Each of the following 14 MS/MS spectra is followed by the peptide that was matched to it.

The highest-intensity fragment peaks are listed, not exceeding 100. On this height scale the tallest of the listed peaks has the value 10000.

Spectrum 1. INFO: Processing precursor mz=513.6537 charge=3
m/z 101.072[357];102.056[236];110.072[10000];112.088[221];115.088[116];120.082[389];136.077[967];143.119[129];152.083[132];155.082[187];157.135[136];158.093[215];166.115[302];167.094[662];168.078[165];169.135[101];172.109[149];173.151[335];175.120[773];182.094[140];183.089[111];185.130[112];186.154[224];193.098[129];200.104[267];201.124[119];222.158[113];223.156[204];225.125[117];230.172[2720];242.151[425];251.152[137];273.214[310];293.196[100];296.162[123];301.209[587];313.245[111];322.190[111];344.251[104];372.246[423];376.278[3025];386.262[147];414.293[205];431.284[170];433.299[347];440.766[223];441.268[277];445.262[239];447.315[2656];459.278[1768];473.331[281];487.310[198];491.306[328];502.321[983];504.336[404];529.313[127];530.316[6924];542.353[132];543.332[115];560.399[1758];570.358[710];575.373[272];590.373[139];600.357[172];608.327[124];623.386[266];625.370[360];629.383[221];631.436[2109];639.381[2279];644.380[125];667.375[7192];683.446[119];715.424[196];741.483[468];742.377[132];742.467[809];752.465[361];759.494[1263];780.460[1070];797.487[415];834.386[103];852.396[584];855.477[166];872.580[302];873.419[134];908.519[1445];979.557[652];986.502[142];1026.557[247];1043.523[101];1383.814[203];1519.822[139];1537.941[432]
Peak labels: y1 +K[TMT6plex] (376.28) | y2 +A (447.32) | y3 +L (560.40) | y4 +A (631.44) | y5 +Q (759.49) | y6 +I (872.58) | b1 +[TMT6plex]-A (301.21) | b2 +A (372.25) | b3 +S (459.28) | b4 +A (530.32) | b5 +H (667.38) | b6 +I (780.46) | b7 +Q (908.52) | b8 +A (979.56) | y5-NH3 (742.47) | b3-H2O (441.27) | a1 (273.21) | a2 (344.25) | a3 (431.28) | a4 (502.32) | a5 (639.38) | a6 (752.47) | internal AL-CO (157.14) | internal QA-CO (172.11) | internal AL (185.13) | internal QA (200.10) | internal HI-CO (223.16) | internal IQ (242.15) | internal HI (251.15) | internal AHI (322.19) | immonium Q (101.07) | immonium H (110.07) | intact tag (230.17)
Hits:
  [TMT6plex]-AASAHIQALAK[TMT6plex]: 99%
Theoretical neutral mass: 1537.9346 Da

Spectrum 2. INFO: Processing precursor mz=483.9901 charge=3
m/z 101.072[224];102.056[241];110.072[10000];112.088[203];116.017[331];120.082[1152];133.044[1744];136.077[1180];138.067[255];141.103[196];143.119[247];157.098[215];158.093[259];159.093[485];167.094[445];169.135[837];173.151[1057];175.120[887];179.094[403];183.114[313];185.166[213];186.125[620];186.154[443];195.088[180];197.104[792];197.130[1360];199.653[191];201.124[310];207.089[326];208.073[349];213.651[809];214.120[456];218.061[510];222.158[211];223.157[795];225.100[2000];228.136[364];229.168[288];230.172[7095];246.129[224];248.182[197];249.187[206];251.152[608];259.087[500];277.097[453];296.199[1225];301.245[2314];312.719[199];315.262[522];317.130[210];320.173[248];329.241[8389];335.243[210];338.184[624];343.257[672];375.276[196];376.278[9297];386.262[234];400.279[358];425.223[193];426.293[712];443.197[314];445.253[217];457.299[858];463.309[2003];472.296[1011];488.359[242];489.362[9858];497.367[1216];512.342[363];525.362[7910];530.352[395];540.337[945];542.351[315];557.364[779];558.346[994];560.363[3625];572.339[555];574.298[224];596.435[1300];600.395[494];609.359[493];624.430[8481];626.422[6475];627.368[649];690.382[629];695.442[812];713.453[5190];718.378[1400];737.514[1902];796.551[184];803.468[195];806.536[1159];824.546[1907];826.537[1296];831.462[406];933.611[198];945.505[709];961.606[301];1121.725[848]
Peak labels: y1 +K[TMT6plex] (376.28) | y2 +L (489.36) | y3 +H (626.42) | y4 +S (713.45) | y5 +I (826.54) | y6++ +V (463.31) | y8 +PV (1121.73) | b1 +[TMT6plex]-V (329.24) | b2 +P (426.29) | b3 +V (525.36) | b4 +V (624.43) | b5 +I (737.51) | b6 +S (824.55) | b7 +H (961.61) | y4-H2O (695.44) | b6-H2O (806.54) | b7-H2O++ (472.30) | a1 (301.25) | a3 (497.37) | a4 (596.44) | a6 (796.55) | a7 (933.61) | internal PV-CO (169.14) | internal IS-H2O (183.11) | internal SH-CO (197.10) | internal PV (197.13) | internal IS (201.12) | internal SH-H2O (207.09) | internal HL-CO (223.16) | internal SH (225.10) | internal HL (251.15) | internal PVV (296.20) | internal ISH-H2O (320.17) | internal ISH (338.18) | immonium H (110.07) | intact tag (230.17)
Hits:
  [TMT6plex]-VPVVISHLK[TMT6plex]: 99%
Theoretical neutral mass: 1448.9485 Da

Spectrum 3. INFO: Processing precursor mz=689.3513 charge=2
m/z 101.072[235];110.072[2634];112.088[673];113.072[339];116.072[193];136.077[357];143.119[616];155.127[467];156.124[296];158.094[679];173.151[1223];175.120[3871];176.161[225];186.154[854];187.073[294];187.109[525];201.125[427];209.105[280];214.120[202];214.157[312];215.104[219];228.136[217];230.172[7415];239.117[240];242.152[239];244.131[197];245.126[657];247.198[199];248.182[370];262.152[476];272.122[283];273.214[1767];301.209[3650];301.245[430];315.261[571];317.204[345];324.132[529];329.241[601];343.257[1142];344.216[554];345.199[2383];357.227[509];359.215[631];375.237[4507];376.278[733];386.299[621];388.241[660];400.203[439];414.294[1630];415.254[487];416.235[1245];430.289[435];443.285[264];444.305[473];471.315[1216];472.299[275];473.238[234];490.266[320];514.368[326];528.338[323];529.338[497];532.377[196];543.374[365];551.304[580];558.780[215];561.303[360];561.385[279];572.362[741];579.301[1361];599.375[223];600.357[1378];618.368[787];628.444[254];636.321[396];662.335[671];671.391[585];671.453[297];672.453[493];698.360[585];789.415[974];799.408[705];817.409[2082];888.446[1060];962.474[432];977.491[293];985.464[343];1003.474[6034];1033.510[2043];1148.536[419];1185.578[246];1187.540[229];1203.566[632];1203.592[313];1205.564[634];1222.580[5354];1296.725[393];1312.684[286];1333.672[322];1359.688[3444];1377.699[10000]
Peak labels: y1 +R (175.12) | y2 +S (262.15) | y3 +L (375.24) | y4 +D (490.27) | y5 +A (561.30) | y6 +H (698.36) | y7 +T (799.41) | y8 +Y (962.47) | y9 +A (1033.51) | b1 +[TMT6plex]-D (345.20) | b2 +A (416.24) | b3 +Y (579.30) | b5 +TH (817.41) | b6 +A (888.45) | b7 +D (1003.47) | b8++ +L (558.78) | b9 +S (1203.59) | y1-NH3 (158.09) | y2-NH3 (245.13) | y3-H2O (357.23) | y4-NH3 (473.24) | b4-H2O (662.34) | b7-H2O (985.46) | b9-H2O (1185.58) | a1 (317.20) | a2 (388.24) | a3 (551.30) | a5 (789.42) | parent (1377.70) | internal HAD (324.13) | immonium H (110.07) | immonium R-NH3 (112.09) | immonium Y (136.08) | intact tag (230.17)
Hits:
  [TMT6plex]-DAYTHADLSR: 99%
Theoretical neutral mass: 1376.6887 Da

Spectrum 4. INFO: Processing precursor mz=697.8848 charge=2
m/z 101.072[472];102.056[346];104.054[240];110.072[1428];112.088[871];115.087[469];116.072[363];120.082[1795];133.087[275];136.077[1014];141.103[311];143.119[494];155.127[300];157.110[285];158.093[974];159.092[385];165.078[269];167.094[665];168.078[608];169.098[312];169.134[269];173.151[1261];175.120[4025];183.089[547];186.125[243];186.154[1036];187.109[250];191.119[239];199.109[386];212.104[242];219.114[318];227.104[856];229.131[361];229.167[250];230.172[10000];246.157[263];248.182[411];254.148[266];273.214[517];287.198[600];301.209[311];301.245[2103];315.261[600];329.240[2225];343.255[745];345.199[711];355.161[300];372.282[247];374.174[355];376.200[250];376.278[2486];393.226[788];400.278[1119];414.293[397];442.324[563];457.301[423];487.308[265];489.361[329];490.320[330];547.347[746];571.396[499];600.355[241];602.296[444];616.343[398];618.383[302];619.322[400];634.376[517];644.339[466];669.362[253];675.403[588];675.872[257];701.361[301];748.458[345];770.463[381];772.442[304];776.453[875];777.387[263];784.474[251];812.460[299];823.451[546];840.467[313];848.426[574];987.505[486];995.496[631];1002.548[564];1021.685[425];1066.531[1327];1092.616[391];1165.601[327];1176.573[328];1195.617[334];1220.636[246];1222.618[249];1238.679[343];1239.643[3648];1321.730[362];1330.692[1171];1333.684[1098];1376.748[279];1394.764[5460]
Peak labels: y1 +R (175.12) | y2 +A (246.16) | y3 +F (393.23) | y5 +PE (619.32) | y7 +GT (777.39) | y8 +A (848.43) | y9 +F (995.50) | y10 +A (1066.53) | b1 +[TMT6plex]-V (329.24) | b2 +A (400.28) | b3 +F (547.35) | b4 +A (618.38) | b5 +G (675.40) | b6 +T (776.45) | b8 +PE (1002.55) | y1-H2O (157.11) | y1-NH3 (158.09) | y2-NH3 (229.13) | y3-NH3 (376.20) | y5-NH3 (602.30) | a1 (301.25) | a2 (372.28) | a6 (748.46) | parent (1394.76) | internal PEF (374.17) | immonium E (102.06) | immonium R-NH3 (112.09) | immonium F (120.08) | intact tag (230.17)
Hits:
  [TMT6plex]-VAFAGTPEFAR: 99%
Theoretical neutral mass: 1393.7557 Da

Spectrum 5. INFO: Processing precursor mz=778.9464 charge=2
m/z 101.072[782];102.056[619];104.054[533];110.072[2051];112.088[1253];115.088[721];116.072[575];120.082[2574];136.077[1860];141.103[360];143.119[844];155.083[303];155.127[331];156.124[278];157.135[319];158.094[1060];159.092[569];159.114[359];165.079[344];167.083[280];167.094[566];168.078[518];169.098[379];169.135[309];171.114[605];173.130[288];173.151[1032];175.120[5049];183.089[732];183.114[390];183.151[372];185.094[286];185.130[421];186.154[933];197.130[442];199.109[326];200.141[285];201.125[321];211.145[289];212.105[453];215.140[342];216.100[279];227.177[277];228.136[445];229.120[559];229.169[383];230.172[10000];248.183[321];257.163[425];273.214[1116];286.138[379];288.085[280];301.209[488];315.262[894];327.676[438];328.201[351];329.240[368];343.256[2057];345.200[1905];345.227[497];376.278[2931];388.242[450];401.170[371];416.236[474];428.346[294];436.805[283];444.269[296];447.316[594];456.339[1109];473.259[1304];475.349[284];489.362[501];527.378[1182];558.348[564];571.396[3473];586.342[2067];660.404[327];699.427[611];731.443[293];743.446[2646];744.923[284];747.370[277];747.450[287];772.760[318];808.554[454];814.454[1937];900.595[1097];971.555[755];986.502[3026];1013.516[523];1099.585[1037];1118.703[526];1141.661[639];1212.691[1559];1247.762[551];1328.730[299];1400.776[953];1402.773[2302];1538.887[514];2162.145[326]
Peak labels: y1 +R (175.12) | y3 +AV (345.23) | y5 +LL (571.40) | y7 +GD (743.45) | y9 +LD (971.56) | y11 +GI (1141.66) | b1 +[TMT6plex]-D (345.20) | b2 +A (416.24) | b3 +G (473.26) | b4 +I (586.34) | b5 +L (699.43) | b6 +D (814.45) | b8 +GD (986.50) | b9 +L (1099.59) | y1-NH3 (158.09) | y2-NH3 (257.16) | y3-NH3 (328.20) | a2 (388.24) | a4 (558.35) | internal DGD (288.09) | internal LDGD (401.17) | immonium R-NH3 (112.09) | intact tag (230.17)
Hits:
  [TMT6plex]-DAGILDGDLLAVR: 99%
Theoretical neutral mass: 1555.8773 Da

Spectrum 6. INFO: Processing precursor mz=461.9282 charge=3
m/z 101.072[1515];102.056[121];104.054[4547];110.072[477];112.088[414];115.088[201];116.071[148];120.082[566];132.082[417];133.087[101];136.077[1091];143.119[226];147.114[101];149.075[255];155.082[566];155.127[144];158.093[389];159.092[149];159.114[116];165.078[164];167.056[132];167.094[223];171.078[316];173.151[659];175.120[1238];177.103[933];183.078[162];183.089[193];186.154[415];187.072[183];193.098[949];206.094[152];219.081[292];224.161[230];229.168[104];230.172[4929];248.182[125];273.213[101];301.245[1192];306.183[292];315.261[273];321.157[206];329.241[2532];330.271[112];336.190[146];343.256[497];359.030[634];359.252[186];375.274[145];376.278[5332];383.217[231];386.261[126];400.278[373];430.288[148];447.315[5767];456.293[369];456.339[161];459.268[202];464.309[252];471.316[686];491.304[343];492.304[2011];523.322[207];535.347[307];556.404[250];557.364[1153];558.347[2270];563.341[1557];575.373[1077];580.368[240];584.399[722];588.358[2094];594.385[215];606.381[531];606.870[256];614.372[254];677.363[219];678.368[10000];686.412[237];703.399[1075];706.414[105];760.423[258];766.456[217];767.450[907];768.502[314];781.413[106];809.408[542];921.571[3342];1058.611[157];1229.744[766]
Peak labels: y1 +K[TMT6plex] (376.28) | y2 +A (447.32) | y2++ (224.16) | y3 +Q (575.37) | y4 +M (706.41) | b1 +[TMT6plex]-V (329.24) | b2 +Y (492.30) | b3 +A (563.34) | b4 +D (678.37) | b5 +M (809.41) | y1-NH3 (359.25) | y2-NH3 (430.29) | y3-H2O (557.36) | y3-NH3 (558.35) | a1 (301.25) | a2 (464.31) | a3 (535.35) | a5 (781.41) | internal AD (187.07) | immonium Q (101.07) | immonium M (104.05) | immonium Y (136.08) | intact tag (230.17)
Hits:
  [TMT6plex]-VYADMQAK[TMT6plex]: 99%
Theoretical neutral mass: 1382.7634 Da

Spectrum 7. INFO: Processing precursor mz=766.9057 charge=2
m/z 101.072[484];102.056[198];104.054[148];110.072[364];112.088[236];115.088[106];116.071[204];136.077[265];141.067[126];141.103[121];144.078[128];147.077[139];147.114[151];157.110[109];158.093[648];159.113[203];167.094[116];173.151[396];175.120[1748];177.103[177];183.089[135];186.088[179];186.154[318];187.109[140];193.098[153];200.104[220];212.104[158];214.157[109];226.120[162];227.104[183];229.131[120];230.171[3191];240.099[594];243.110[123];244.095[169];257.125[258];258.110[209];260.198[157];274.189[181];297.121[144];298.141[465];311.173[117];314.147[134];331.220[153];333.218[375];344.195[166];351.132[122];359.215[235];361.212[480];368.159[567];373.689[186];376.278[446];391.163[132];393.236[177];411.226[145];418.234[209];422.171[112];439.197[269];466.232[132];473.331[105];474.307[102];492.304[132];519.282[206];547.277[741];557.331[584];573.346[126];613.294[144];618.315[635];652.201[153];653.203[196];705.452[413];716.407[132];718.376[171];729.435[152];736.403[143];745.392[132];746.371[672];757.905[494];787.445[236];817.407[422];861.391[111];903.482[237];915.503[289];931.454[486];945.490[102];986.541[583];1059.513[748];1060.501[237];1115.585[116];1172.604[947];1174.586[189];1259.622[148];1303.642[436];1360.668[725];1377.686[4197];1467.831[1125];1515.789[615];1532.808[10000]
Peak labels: y1 +R (175.12) | y2 +V (274.19) | y4 +LS (474.31) | y6 +NQ (716.41) | y7 +A (787.45) | y8 +Q (915.50) | y9 +A (986.54) | y10 +E (1115.59) | b1 +[TMT6plex]-M (361.21) | b2 +G (418.23) | b3 +E (547.28) | b4 +A (618.32) | b5 +Q (746.37) | b6 +A (817.41) | b7 +N (931.45) | b8 +Q (1059.51) | b9 +L (1172.60) | b10 +S (1259.62) | y1-H2O (157.11) | y1-NH3 (158.09) | y3-NH3 (344.20) | a1 (333.22) | a3 (519.28) | a5 (718.38) | parent-H2O++ (757.91) | parent (1532.81) | internal GEA-H2O (240.10) | internal GEA (258.11) | internal QAN (314.15) | immonium Q (101.07) | immonium E (102.06) | immonium M (104.05) | immonium R-NH3 (112.09) | intact tag (230.17)
Hits:
  [TMT6plex]-MGEAQANQLSVR: 99%
Theoretical neutral mass: 1531.7980 Da

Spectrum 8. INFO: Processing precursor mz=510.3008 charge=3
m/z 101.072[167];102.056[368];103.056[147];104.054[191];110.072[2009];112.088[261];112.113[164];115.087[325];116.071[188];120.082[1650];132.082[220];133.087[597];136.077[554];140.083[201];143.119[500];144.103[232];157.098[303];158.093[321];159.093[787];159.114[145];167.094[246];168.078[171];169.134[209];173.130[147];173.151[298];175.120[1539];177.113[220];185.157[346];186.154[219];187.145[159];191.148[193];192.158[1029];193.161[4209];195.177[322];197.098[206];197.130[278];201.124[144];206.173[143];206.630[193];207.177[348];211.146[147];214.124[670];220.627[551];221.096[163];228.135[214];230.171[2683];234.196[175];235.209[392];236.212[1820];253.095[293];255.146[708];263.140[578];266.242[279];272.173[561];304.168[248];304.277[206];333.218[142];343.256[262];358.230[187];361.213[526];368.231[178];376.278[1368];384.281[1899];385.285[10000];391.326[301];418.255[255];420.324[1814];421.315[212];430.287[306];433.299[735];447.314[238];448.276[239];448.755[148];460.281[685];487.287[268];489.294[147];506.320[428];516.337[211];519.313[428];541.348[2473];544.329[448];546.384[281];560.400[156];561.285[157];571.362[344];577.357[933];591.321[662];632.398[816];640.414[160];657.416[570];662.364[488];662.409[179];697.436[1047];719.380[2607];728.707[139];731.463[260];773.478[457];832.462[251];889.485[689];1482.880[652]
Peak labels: y1 +R (175.12) | y2 +P (272.17) | y5 +GVL (541.35) | y6 +V (640.41) | y7 +G (697.44) | b1 +[TMT6plex]-M (361.21) | b2 +V (460.28) | b3 +M (591.32) | b4 +A (662.36) | b5 +G (719.38) | b6 +L (832.46) | b7 +G (889.49) | y1-NH3 (158.09) | y2-NH3 (255.15) | y3-NH3 (368.23) | a1 (333.22) | internal GLG (228.14) | immonium M (104.05) | immonium R-NH3 (112.09) | intact tag (230.17)
Hits:
  [TMT6plex]-MVMAGLGVGVLPR: 99%
Theoretical neutral mass: 1527.8832 Da

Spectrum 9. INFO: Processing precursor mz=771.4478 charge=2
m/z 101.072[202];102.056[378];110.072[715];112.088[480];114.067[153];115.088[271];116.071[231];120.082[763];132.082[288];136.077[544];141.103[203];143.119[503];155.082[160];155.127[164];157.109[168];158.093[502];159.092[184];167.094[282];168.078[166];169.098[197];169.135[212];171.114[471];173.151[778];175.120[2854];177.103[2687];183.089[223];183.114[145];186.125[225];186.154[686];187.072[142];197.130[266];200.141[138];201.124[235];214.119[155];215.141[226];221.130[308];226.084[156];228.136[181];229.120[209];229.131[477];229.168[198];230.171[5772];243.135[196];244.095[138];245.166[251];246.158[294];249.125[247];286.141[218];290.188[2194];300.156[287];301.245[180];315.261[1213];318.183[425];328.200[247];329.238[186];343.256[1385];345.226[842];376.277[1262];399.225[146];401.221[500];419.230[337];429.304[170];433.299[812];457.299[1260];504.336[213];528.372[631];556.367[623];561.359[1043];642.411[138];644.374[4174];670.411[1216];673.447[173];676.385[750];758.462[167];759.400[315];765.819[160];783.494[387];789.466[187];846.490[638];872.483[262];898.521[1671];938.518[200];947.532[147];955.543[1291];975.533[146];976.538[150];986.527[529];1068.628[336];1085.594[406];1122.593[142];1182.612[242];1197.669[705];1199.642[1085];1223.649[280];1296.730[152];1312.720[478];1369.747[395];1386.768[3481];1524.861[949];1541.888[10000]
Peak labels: y1 +R (175.12) | y2 +A (246.16) | y3 +V (345.23) | y6 +GLE (644.37) | y7 +D (759.40) | y8 +L (872.48) | y9 +N (986.53) | y10 +V (1085.59) | y11 +N (1199.64) | b1 +[TMT6plex]-L (343.26) | b2 +N (457.30) | b3 +V (556.37) | b4 +N (670.41) | b5 +L (783.49) | b6 +D (898.52) | b7 +G (955.54) | b8 +L (1068.63) | b9 +E (1197.67) | b10 +V (1296.73) | y1-H2O (157.11) | y1-NH3 (158.09) | y2-NH3 (229.13) | y3-NH3 (328.20) | y11-NH3 (1182.61) | b7-NH3 (938.52) | a1 (315.26) | a2 (429.30) | a3 (528.37) | a4 (642.41) | parent (1541.89) | internal LDG (286.14) | internal GLE (300.16) | internal LDGL (399.23) | immonium E (102.06) | immonium R-NH3 (112.09) | intact tag (230.17)
Hits:
  [TMT6plex]-LNVNLDGLEVAR: 99%
Theoretical neutral mass: 1540.8776 Da

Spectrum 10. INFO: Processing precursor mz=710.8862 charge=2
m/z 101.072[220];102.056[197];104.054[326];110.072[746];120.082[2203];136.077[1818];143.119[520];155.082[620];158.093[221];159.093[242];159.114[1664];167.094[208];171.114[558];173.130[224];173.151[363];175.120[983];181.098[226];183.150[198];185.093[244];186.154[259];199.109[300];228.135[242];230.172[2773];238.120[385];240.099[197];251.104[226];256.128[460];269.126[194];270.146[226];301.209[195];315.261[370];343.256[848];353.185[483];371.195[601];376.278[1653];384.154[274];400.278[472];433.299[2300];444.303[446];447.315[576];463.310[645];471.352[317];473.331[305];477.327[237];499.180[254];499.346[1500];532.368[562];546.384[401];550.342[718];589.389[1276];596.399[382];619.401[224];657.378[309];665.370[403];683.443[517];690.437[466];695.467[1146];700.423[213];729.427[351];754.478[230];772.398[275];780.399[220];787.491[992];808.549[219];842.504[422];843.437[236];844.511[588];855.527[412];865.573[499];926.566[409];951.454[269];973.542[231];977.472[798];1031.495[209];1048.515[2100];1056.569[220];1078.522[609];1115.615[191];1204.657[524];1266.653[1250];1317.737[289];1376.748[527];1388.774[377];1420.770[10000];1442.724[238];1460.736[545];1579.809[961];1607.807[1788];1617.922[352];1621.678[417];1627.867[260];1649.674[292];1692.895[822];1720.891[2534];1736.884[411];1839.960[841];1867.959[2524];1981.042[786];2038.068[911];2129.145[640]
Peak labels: y1 +R (175.12) | y9 (977.47) | y10 +T (1078.52) | b1 +[TMT6plex]-I (343.26) | b2 +T (444.30) | b5 +PGM (729.43) | b6 +L (842.50) | b7 +M (973.54) | b9 +AA (1115.62) | y1-NH3 (158.09) | a1 (315.26) | parent (1420.77) | immonium M (104.05) | intact tag (230.17)
Hits:
  [TMT6plex]-ITPGMLMAAMR: 90%
Theoretical neutral mass: 1419.7603 Da

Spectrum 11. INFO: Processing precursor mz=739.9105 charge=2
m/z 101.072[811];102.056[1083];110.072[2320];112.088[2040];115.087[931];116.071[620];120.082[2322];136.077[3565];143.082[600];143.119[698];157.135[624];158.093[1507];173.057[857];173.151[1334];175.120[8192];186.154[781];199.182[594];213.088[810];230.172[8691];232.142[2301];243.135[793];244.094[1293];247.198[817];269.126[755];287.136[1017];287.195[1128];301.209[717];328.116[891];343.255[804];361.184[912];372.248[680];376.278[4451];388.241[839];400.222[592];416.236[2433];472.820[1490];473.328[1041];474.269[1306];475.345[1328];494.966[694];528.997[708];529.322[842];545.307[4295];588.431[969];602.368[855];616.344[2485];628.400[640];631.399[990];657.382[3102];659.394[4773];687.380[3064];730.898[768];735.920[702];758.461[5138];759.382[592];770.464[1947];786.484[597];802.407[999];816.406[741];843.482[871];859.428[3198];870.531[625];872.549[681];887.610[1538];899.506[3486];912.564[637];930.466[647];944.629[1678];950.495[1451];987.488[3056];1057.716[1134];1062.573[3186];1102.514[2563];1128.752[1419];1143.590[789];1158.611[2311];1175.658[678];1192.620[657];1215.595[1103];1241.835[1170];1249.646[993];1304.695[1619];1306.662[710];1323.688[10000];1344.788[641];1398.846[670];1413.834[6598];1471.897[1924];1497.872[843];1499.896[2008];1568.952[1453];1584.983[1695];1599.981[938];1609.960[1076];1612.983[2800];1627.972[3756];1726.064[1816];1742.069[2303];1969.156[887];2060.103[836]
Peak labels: y1 +R (175.12) | y8 (950.50) | y10 +EI (1192.62) | b1 +[TMT6plex]-G (287.20) | b2 +E (416.24) | b3 +I (529.32) | b5 +GA (657.38) | b6 +L (770.46) | b7 +E (899.51) | b8 +Y (1062.57) | b9 +L (1175.66) | b10 +E (1304.70) | y1-NH3 (158.09) | y2-NH3 (287.14) | y3-NH3 (400.22) | a2 (388.24) | parent-H2O++ (730.90) | immonium E (102.06) | immonium R-NH3 (112.09) | immonium Y (136.08) | intact tag (230.17)
Hits:
  [TMT6plex]-GEIGALEYLER: 90%
Theoretical neutral mass: 1477.7979 Da

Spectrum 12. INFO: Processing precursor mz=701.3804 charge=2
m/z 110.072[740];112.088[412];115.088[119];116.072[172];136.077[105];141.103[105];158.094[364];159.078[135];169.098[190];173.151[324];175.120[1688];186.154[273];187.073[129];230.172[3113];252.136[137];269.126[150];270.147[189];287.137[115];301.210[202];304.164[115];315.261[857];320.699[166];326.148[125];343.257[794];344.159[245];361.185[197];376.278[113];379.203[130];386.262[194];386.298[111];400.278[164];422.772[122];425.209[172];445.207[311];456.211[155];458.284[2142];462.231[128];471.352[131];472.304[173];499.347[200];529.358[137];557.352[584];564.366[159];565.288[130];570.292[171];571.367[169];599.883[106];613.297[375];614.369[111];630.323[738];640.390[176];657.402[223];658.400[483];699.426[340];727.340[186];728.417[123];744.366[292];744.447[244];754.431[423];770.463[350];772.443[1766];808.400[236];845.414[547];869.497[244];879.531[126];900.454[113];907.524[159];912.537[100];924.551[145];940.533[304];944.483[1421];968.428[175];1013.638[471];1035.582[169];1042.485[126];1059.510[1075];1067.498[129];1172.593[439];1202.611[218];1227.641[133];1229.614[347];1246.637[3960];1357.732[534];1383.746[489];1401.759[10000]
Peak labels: y1 +R (175.12) | y2 +E (304.16) | y3 +G (361.19) | y4 +T (462.23) | y6 +PA (630.32) | y7 +N (744.37) | y8 +T (845.41) | y9 +V (944.48) | y10 +D (1059.51) | b1 +[TMT6plex]-I (343.26) | b2 +D (458.28) | b3 +V (557.35) | b4 +T (658.40) | b5 +N (772.44) | b6 +P (869.50) | b7 +A (940.53) | b10 +TGE (1227.64) | y1-NH3 (158.09) | y2-NH3 (287.14) | y3-NH3 (344.16) | y4-NH3 (445.21) | y6-NH3 (613.30) | y7-NH3 (727.34) | y10-NH3 (1042.49) | b4-H2O (640.39) | b5-H2O (754.43) | a1 (315.26) | a3 (529.36) | a5 (744.45) | a7 (912.54) | parent (1401.76) | internal PAT-H2O (252.14) | internal PAT (270.15) | internal PATGE (456.21) | immonium R-NH3 (112.09) | intact tag (230.17)
Hits:
  [TMT6plex]-IDVTNPATGER: 99%
Theoretical neutral mass: 1400.7462 Da

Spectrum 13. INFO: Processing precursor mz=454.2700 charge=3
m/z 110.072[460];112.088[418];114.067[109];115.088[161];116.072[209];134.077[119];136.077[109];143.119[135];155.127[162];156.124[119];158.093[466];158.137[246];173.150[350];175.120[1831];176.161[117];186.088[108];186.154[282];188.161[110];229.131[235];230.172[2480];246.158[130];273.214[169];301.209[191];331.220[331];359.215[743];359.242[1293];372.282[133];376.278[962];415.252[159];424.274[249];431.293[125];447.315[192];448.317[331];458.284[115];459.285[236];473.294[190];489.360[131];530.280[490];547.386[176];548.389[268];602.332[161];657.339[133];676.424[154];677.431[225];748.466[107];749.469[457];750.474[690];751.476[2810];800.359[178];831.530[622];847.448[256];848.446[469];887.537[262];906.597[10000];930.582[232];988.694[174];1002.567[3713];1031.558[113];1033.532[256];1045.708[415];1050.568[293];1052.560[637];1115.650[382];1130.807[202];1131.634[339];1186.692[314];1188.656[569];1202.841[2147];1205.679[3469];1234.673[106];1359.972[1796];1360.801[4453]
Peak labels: y1 +R (175.12) | y2 +A (246.16) | y3 +I (359.24) | y5 +K[TMT6plex]D (831.53) | b1 +[TMT6plex]-A (301.21) | b2 +N (415.25) | b3 +D (530.28) | b4 +K[TMT6plex] (887.54) | b5 +D (1002.57) | b6 +I (1115.65) | b7 +A (1186.69) | y1-NH3 (158.09) | y2-NH3 (229.13) | a1 (273.21) | parent (1360.80) | immonium R-NH3 (112.09) | intact tag (230.17)
Hits:
  [TMT6plex]-ANDK[TMT6plex]DIAR: 99%
Theoretical neutral mass: 1359.7876 Da

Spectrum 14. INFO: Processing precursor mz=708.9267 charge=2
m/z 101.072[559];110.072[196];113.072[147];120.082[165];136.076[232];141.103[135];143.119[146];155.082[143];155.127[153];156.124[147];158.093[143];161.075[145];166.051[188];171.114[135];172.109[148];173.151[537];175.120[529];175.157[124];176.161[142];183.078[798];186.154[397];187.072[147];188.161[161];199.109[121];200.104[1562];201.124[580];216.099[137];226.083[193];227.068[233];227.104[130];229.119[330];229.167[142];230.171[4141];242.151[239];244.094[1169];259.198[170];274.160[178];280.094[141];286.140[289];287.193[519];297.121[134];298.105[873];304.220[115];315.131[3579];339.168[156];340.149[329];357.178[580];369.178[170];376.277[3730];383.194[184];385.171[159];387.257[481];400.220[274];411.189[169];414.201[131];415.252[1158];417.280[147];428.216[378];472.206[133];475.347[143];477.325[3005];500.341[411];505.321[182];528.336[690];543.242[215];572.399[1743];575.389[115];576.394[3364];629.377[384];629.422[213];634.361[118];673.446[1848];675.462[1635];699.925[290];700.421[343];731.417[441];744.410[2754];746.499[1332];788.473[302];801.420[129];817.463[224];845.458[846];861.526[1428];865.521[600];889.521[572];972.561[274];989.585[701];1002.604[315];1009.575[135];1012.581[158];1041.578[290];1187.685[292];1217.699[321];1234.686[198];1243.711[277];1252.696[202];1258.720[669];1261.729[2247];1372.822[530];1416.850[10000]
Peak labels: y1 +K[TMT6plex] (376.28) | y2 +V (475.35) | y3 +P (572.40) | y4 +T (673.45) | y5 +D (788.47) | y6 +T (889.52) | y7 +L (1002.60) | b1 +[TMT6plex]-G (287.19) | b2 +Q (415.25) | b3 +L (528.34) | b4 +T (629.38) | b5 +D (744.41) | b6 +T (845.46) | b8 +PV (1041.58) | a1 (259.20) | a2 (387.26) | a3 (500.34) | a6 (817.46) | parent-H2O++ (699.93) | parent-NH3++ (700.42) | parent (1416.85) | immonium Q (101.07) | intact tag (230.17)
Hits:
  [TMT6plex]-GQLTDTPVK[TMT6plex]: 99%
Theoretical neutral mass: 1415.8390 Da

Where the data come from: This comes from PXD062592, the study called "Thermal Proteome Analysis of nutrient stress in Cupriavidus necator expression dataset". Origin (species): Cupriavidus necator H16. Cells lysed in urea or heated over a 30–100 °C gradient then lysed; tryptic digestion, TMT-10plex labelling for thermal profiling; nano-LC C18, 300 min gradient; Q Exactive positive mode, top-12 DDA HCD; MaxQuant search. Proteins were cut into peptides with trypsin. The experiment used Q Exactive as its mass spectrometer. Multiply charged fragments may be listed at their singly charged m/z, since the data were charge-deconvoluted.